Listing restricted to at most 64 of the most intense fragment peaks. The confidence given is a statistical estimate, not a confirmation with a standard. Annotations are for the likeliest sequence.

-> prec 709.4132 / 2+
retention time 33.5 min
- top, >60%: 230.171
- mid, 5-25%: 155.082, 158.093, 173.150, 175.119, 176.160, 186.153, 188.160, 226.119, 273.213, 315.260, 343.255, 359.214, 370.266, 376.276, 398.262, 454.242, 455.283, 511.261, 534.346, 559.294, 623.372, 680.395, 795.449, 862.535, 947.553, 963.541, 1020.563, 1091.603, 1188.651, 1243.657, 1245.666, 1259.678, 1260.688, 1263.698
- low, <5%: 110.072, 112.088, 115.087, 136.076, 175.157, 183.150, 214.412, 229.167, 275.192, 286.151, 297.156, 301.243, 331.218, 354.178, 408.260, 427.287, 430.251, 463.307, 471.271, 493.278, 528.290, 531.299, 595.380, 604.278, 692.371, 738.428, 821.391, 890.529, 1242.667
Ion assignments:
  230.171 intact tag
  680.395 b6+
  175.119 y1+
  455.283 b3+
  398.262 b2+
  1020.563 y12+
  963.541 y11+
  1091.603 y13+
  795.449 y9+
  370.266 a2+
  947.553 b9+
  226.119 int(AGP)
  511.261 y6-NH3+
  862.535 a8+
  454.242 y5-NH3+
  623.372 b5+
  158.093 y1-NH3+
  890.529 b8+
  528.290 y6+
  286.151 y3-NH3+
  112.088 immonium R-NH3
  595.380 a5+
  738.428 y8+
  297.156 int(AGPA)
  427.287 a3+
  471.271 y5+
  493.278 int(PAGPIG)
Putative peptide: (+229.16)-PAGPAGPIGPAGAR
Estimated confidence: very high, 99%
Modified residues: a TMT 6/10/11-plex tag on the N-terminus; Molecular formula: C60[13C]4H105N18[15N]O17; Mass error: +5.5 ppm; Cleavages seen: 8 of 13; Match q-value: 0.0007; Source protein: Collagen alpha-1(I) chain (Col1a1, P11087); Position in protein: 1060-1073; Species: Mus musculus; Measured neutral mass: 1416.812 Da; Termini: one end was not made by the enzyme; Residues whose order the peaks leave open: P4-A5, P7-I8, P10-A13

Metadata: Species of origin: Mus musculus. Recorded for this sample: material: skeletal muscle. Enzyme: trypsin. The instrument used was Q Exactive HF.